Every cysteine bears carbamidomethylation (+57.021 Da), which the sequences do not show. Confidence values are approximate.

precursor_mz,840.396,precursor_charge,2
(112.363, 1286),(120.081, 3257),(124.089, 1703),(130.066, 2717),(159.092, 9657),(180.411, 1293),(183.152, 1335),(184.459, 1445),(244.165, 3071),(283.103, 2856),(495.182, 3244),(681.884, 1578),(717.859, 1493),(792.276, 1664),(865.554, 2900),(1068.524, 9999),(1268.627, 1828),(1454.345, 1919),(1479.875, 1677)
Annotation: 1068.524 [y8]; 1268.627 [y10]; 283.103 [b3]; 495.182 [b5-H2O]; 120.081 [imm(F)]
First choice: (pyro)-QGNETVVEEFFELR - 0.60
Neutral mass: 1678.777 Da

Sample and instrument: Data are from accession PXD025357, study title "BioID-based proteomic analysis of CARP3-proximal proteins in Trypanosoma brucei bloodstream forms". Species: Trypanosoma brucei. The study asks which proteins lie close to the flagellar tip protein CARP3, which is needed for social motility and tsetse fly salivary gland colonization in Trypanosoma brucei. The sample: material: cells; time: bloodstream form. The proteins were cleaved with trypsin. Spectra were acquired on Q Exactive. Multiply charged fragments may be listed at their singly charged m/z, since the data were charge-deconvoluted.